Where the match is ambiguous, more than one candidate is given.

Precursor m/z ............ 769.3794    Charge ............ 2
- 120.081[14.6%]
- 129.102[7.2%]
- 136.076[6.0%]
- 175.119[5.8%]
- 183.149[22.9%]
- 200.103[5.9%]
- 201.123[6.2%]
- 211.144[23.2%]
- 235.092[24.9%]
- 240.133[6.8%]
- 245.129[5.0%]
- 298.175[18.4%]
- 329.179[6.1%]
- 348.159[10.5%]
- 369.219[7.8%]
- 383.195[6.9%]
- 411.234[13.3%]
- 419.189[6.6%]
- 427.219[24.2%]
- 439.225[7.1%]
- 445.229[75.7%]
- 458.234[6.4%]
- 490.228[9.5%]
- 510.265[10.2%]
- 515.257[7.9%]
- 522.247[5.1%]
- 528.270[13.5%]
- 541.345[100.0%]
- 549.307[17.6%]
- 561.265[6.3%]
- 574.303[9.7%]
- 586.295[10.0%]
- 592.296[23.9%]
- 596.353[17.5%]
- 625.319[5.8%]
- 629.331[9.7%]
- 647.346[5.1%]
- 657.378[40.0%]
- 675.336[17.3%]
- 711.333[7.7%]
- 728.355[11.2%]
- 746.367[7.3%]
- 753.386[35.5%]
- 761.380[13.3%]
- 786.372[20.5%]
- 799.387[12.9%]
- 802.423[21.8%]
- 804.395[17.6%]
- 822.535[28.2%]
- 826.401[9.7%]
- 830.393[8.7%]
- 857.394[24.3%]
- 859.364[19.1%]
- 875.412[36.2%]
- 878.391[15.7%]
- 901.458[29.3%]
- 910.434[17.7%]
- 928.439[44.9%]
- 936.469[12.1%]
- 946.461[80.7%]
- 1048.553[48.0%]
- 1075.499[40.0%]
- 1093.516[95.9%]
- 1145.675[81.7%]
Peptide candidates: {"EKQAAFEAAFPLSE": 0.99}
Mods: none; Chemical formula: C70H104N16O23; Intensity explained: 40%; Backbone bonds with an ion: 7 of 13; Protein match: Uncharacterized protein (PPAR00522_LOCUS350, A0A7S0UMB8); Measured neutral mass: 1536.744 Da
Annotated peaks: 235.092 = y2, 445.229 = y4, 592.296 = y5, 528.270 = b5, 675.336 = b6, 804.395 = b7, 875.412 = b8, 946.461 = b9, 1093.516 = b10, 427.219 = y4-H2O, 240.133 = b2-H2O, 439.225 = b4-H2O, 510.265 = b5-H2O, 786.372 = b7-H2O, 928.439 = b9-H2O, 647.346 = a6, 298.175 = int(PLS), 419.189 = int(AAFE), 120.081 = F immonium

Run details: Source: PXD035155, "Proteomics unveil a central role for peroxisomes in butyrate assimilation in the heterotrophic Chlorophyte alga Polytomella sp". The material is from Polytomella sp. SAG 198.80. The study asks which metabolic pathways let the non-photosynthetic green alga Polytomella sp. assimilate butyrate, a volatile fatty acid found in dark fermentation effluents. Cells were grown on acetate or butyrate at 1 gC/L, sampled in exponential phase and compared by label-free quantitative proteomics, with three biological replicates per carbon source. The sample: strain: SAG 198.80; material: cells; medium: HBP medium with butyrate (1 gC/L); time: exponential growth phase. Proteins were subjected to digestion with trypsin. Instrument = Q Exactive HF.